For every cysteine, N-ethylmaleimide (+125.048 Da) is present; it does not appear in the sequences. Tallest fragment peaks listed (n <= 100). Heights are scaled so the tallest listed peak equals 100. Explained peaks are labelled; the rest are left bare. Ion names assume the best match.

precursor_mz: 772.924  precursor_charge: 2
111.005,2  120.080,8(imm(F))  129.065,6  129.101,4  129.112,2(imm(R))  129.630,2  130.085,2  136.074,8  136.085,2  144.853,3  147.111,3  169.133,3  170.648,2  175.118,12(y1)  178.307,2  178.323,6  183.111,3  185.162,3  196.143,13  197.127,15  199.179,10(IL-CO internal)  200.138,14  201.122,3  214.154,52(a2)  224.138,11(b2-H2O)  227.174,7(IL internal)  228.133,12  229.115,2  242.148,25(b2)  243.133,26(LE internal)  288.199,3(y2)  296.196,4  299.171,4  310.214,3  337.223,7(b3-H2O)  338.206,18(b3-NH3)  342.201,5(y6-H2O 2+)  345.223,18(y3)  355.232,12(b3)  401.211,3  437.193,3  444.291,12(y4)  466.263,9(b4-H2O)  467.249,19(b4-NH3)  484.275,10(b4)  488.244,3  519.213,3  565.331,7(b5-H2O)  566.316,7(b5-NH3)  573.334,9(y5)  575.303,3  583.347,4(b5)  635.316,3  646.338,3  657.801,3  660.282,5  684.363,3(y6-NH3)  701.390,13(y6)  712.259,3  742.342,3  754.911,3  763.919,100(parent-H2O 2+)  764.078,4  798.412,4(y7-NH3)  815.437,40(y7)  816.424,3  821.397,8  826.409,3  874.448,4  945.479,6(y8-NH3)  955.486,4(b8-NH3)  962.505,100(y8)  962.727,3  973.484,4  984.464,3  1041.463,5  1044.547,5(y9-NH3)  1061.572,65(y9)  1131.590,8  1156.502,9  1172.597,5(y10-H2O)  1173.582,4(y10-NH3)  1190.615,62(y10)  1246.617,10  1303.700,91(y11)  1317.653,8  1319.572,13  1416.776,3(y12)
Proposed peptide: QILEVFNQEVGIR
Estimated confidence: almost certain
PTMs: none
Monoisotopic mass: 1543.8358 Da
Explained intensity: 77%

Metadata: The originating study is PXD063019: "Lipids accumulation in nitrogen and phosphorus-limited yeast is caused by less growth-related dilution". Species listed for the study: Yarrowia lipolytica and Rhodotorula toruloides. Experimental condition: strain: IFO0880; material: cells; method: label-free data-dependent acquisition, Orbitrap Fusion Lumos. Peptides were generated by digestion with trypsin. Spectra were acquired by HCD fragmentation.